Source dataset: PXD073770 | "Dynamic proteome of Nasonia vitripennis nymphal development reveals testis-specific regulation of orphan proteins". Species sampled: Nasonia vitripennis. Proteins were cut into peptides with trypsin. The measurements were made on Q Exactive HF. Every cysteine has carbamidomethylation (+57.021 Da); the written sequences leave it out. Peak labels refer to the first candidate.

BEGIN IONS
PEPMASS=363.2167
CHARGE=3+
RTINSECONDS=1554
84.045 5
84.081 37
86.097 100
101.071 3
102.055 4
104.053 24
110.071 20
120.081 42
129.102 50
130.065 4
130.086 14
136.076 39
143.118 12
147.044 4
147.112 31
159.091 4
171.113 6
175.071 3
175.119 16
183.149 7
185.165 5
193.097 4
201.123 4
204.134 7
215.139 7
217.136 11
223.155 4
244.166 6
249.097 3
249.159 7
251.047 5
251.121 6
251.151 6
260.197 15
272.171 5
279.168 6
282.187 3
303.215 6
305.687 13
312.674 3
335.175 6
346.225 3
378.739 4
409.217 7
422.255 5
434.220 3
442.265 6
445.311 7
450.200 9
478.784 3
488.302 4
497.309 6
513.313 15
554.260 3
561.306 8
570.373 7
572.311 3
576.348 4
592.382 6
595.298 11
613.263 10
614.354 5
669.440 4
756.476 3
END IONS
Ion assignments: 147.11 -> y1, 260.20 -> y2, 570.37 -> y5, 669.44 -> y6, 756.48 -> y7, 378.74 -> y7(2+), 422.26 -> y8(2+), 129.10 -> y1-H2O, 130.09 -> y1-NH3, 217.14 -> a2, 84.08 -> K-NH3 immonium, 86.10 -> L/I immonium, 104.05 -> M immonium
Leading candidate: MLSSVGRPIK - 90%
Modified residues: none
Formula: C47H86N14O13S
Monoisotopic mass: 1086.6219 Da
Precursor error: +5.8 ppm
Share of listed intensity explained: 44%
Cleavages seen: 6 of 9
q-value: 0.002
Source protein: RRM domain-containing protein (A0A7M7T9M4)
Location: 91-100